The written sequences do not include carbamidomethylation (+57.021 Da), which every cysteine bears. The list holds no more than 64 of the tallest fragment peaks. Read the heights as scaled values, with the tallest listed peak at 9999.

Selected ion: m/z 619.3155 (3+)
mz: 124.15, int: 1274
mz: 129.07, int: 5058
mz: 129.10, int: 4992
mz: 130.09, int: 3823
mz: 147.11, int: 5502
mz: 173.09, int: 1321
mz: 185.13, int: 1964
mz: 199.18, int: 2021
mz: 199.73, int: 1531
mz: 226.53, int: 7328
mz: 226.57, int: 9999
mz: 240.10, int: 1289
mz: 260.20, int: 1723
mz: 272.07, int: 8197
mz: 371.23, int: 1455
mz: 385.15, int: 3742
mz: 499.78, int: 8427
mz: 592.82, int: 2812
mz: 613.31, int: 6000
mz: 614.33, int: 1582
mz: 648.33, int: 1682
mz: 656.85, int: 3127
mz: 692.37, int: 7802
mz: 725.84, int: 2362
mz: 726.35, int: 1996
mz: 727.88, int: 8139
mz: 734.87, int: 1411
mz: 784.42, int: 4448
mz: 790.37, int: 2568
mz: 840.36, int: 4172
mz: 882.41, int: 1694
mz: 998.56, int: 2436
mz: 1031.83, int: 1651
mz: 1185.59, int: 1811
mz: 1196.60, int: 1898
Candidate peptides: {"QCLAAQADVREPEQLK": "very high"}
PTMs: only the fixed ones
Molecular formula: C77H130N24O27S
Mass error: -0.6 ppm
Explained intensity: 67%
Bond coverage: 8 of 15
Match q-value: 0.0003
Order not shown by the fragments: Q1-C2, A7-D8, V9-Q14
What each peak is: 499.78 y(8)++; 272.07 b(2)-NH3; 727.88 y(13)++; 692.37 y(12)++; 613.31 precursor-H2O+++; 147.11 y(1); 129.10 y(1)-H2O; 784.42 y(14)++; 840.36 b(8)-H2O; 130.09 y(1)-NH3; 385.15 b(3)-NH3; 656.85 y(11)++; 592.82 y(10)++; 790.37 b(14)-NH3++; 998.56 y(8); 725.84 b(13)-H2O++; 185.13 internal-LA; 260.20 y(2); 648.33 y(11)-NH3++; 371.23 y(3)-NH3

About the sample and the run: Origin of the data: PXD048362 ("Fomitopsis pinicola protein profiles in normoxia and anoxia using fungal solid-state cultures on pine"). This sample is of Fomitopsis pinicola origin. Digestion of the proteins employed trypsin. Which instrument? Orbitrap Exploris 480.